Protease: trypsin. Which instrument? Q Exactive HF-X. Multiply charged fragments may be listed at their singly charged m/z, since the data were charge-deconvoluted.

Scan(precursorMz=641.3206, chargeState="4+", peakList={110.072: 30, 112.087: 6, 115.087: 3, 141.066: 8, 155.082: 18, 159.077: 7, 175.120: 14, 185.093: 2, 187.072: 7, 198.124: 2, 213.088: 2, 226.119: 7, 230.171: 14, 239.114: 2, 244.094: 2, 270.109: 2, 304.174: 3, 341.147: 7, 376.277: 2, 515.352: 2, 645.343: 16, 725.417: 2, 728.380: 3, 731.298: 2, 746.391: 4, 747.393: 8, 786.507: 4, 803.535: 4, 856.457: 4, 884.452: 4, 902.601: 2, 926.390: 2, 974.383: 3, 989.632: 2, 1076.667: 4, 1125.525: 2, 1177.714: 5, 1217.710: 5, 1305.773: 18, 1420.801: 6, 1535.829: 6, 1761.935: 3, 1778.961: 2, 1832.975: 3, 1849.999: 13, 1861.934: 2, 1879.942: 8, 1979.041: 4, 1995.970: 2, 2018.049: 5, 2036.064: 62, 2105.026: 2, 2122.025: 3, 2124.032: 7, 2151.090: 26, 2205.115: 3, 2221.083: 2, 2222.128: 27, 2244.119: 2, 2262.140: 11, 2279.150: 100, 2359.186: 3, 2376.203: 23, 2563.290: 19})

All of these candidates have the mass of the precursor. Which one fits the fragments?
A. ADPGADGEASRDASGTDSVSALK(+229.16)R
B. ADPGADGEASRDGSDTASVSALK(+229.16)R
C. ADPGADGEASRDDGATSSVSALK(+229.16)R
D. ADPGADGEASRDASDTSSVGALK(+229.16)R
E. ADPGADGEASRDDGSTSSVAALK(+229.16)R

Result: C, ADPGADGEASRDDGATSSVSALK(+229.16)R. In terms of matched b and y ions, the counts are 16 for A, 16 for B, 19 for C, 13 for D and 14 for E.

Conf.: secure
Annotation:
112.09  Imm-R-NH3
155.08  internal-PG
159.08  a2
175.12  y1
185.09  internal-DP-CO
187.07  b2
213.09  internal-DP
226.12  internal-PGA
230.17  whole tag
244.09  internal-GAD
270.11  internal-DPG
341.15  b4
515.35  y2-NH3
786.51  y5-NH3
803.54  y5
902.60  y6
989.63  y7
1076.67  y8
1177.71  y9
1305.77  y11
1420.80  y12
1535.83  y13
1761.94  y15-NH3
1778.96  y15
1832.98  y16-NH3
1850.00  y16
1979.04  y17
2018.05  y18-H2O
2036.06  y18
2151.09  y19
2205.12  y20-NH3
2222.13  y20
2262.14  y21-NH3
2279.15  y21
2359.19  y22-NH3
2376.20  y22